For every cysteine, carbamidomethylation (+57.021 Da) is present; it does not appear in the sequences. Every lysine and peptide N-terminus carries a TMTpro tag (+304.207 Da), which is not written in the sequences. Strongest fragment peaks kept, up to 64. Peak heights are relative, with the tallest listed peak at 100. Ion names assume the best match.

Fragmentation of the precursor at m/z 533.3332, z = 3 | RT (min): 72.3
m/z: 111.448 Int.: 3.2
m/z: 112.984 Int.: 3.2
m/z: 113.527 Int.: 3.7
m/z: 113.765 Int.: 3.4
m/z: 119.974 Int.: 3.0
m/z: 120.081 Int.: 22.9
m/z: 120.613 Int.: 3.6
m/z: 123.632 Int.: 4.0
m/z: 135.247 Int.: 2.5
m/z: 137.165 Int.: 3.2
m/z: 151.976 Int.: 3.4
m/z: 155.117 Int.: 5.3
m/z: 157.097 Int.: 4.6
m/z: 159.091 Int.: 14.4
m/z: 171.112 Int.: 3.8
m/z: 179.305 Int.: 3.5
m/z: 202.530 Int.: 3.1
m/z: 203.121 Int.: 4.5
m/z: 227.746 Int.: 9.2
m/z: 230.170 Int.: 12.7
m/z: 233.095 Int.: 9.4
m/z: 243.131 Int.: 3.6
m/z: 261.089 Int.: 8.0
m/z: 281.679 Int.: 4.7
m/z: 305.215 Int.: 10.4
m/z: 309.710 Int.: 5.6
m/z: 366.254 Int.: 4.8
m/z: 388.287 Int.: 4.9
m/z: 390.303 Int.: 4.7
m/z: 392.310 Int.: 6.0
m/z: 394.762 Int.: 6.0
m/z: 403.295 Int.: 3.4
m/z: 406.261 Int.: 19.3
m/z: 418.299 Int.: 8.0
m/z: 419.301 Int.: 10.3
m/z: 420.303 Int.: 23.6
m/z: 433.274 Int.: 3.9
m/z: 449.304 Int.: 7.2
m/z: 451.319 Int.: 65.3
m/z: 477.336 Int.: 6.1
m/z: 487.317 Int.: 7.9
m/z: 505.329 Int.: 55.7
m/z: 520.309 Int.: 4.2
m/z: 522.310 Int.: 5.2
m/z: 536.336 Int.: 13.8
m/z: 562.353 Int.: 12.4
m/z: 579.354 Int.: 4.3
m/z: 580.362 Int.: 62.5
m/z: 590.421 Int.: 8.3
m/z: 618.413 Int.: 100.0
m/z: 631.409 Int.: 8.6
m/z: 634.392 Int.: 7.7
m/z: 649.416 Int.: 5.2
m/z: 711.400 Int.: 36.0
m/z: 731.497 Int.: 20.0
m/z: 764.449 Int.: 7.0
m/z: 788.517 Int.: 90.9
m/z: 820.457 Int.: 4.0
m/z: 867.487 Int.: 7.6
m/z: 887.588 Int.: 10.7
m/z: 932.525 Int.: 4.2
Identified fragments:
* 451.319 = y1 +K
* 580.362 = y2 +E
* 711.400 = y3 +M
* 867.487 = y5 +GV
* 406.261 = b1 +T
* 505.329 = b2 +V
* 618.413 = b3 +L
* 731.497 = b4 +L
* 788.517 = b5 +G
* 887.588 = b6 +V
* 562.353 = y2-H2O
* 281.679 = y2-H2O++
* 487.317 = b2-H2O
* 477.336 = a2
* 590.421 = a3
* 157.097 = int(GV)
* 171.112 = int(LG)
* 233.095 = int(ME-CO)
* 261.089 = int(ME)
* 305.215 = intact tag
Sequences that fit: {"TVLLGVMEK": "99%"}
Mods: only the fixed ones
Chemical formula: C60[13C]14H130N12[15N]4O19S
Theoretical neutral mass: 1596.9770 Da
Precursor error: +0.5 ppm
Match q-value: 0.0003
Protein match: UPF0606 protein KIAA1549 (KIAA1549, Q9HCM3)
Residues: 1173-1181
Taxon: Homo sapiens
Neutral mass: 1596.978 Da
Stretches of unproven order: none

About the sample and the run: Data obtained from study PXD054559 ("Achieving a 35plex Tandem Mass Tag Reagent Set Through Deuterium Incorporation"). Taxonomy: Homo sapiens. Conditions of this sample: material: cells. The digest was prepared with trypsin. Fragmentation = HCD.